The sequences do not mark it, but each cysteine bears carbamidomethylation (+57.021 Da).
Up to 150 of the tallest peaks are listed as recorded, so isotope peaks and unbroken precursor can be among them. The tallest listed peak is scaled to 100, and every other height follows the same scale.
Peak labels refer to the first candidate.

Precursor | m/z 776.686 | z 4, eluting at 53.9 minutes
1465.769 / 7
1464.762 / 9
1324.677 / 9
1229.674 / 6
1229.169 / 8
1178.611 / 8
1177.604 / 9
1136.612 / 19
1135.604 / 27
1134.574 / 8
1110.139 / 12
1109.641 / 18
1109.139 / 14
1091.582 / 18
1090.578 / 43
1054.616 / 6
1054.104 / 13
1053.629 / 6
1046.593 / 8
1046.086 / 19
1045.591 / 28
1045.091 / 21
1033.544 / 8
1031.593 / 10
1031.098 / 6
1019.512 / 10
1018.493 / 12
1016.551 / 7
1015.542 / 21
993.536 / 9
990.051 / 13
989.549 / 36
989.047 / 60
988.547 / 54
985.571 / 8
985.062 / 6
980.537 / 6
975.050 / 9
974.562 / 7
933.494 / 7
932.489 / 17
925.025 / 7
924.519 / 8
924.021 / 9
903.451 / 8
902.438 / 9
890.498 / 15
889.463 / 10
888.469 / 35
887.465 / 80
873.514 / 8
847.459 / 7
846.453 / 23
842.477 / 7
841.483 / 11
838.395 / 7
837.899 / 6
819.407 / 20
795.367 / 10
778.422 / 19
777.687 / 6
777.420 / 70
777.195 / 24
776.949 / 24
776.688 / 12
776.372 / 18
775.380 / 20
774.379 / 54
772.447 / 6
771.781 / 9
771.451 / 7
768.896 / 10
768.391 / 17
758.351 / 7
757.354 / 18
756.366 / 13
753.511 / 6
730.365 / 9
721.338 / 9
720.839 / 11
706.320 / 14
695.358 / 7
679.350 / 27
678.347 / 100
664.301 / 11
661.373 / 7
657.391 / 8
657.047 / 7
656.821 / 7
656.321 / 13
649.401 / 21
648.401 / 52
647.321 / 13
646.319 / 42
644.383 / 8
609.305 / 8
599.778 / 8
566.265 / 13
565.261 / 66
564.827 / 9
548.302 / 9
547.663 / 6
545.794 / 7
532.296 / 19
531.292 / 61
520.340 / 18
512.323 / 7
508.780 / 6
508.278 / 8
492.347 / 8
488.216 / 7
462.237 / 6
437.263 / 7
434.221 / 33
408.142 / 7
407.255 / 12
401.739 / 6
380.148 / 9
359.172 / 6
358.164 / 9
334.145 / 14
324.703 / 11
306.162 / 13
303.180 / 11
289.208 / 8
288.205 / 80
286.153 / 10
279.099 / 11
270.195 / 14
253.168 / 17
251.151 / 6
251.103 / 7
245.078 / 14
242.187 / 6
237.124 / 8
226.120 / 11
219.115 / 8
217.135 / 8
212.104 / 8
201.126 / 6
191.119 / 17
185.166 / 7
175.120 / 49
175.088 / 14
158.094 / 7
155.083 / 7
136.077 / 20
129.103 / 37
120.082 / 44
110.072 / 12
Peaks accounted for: y1 +R (175.120), y2 +L (288.205), y4 +NE (531.292), y5 +D (646.319), y6 +Q (774.379), y7 +L (887.465), y8(2+) +K (508.278), y9(2+) +L (564.827), y16(2+) (985.062), y16(3+) (657.047), b2 +IR (270.195), b3 +H (407.255), b4 +I (520.340), b5 +Q (648.401), b5(2+) (324.703), b7(2+) +PG (401.739), b8 +A (873.514), b8(2+) (437.263), b10 +FD (1135.604), b13 +TLD (1464.762), b16(2+) +RLL (924.021), b17(2+) +E (988.547), b18(2+) +L (1045.091), b19(2+) +K (1109.139), y1-NH3 (158.094), y6-H2O (756.366), y6-NH3 (757.354), b2-NH3 (253.168), a4 (492.347), parent(4+) (776.688), int PG (155.083), int AF-CO (191.119), int AF (219.115), int QP (226.120), int LK (242.187), int HI (251.151), int AFD (334.145), int PGAFD (488.216), int RLLE (512.323), imm(H) (110.072), imm(F) (120.082), y2 isotope (289.208), y8(2+) isotope (508.780), y4 isotope (532.296), y5 isotope (647.321), b5 isotope (649.401), y6 isotope (775.380), y7 isotope (888.469), b16(2+) isotope (924.519), b16(2+) 2nd isotope (925.025), y16(2+) isotope (985.571), b17(2+) isotope (989.047), b17(2+) 2nd isotope (989.549), b17(2+) 3rd isotope (990.051), b18(2+) isotope (1045.591), b18(2+) 2nd isotope (1046.086), b18(2+) 3rd isotope (1046.593), b19(2+) isotope (1109.641), b19(2+) 2nd isotope (1110.139), b10 isotope (1136.612), b13 isotope (1465.769)
Best candidate: IRHIQPGAFDTLDRLLELKLQDNELR (99%)
Modifications: none
Molecular formula: C137H227N41O41
Theoretical neutral mass: 3102.6938 Da
Explained intensity: 50%
Order not shown by the fragments: I1-R2, P6-G7, F9-D10, T11-D13, R14-L16, N23-E24

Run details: The sample derives from Homo sapiens. The digest was prepared with trypsin. Precursor fragmentation: HCD.